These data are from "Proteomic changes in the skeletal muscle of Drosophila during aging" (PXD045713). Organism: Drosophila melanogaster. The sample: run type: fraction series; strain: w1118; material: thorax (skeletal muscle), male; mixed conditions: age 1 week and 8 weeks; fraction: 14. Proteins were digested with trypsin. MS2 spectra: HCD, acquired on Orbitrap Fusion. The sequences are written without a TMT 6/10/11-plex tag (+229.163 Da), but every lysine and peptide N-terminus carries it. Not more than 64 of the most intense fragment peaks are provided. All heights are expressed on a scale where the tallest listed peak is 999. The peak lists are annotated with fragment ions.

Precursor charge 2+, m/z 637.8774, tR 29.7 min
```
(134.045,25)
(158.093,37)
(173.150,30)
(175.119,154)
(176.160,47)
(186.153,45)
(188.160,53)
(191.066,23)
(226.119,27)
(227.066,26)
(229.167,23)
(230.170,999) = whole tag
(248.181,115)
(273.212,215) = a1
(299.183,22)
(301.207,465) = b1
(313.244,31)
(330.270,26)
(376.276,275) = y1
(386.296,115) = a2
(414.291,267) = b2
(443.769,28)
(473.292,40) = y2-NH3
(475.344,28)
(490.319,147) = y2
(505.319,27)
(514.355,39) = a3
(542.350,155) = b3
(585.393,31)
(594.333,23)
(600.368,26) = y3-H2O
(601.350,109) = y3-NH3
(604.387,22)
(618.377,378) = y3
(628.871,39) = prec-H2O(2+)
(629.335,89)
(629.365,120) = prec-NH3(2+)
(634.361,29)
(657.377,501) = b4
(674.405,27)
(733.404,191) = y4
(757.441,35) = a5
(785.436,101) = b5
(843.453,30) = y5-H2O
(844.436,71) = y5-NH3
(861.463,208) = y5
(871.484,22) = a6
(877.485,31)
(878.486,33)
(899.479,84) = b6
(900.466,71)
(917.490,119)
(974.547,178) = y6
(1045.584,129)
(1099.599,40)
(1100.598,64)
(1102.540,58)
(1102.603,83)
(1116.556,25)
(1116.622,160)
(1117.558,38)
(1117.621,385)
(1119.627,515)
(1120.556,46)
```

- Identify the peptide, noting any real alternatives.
  * AIQDQNK (very strong)

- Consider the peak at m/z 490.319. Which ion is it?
  m/z 490.319 is due to y2, that is, the last 2 residues (NK), charge 1+.

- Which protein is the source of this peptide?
  Titin (sls, Q9I7U4), residues 9123 to 9129.

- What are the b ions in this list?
  b1, b2, b3, b4, b5 and b6.